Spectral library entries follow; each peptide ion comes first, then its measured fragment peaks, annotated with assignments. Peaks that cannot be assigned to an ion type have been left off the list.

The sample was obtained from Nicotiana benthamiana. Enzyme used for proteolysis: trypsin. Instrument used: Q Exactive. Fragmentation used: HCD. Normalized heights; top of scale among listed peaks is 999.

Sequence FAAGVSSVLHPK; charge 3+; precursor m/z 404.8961
(191.117,999) "y3 2+"
(200.102,253) "internal-AAG"
(219.112,584) "b2"
(228.134,236) "internal-AGV"
(244.165,769) "y2"
(381.224,258) "y3"
(494.307,397) "y4"
(680.407,434) "y6"
(767.440,906) "y7"
Est. probability: 99%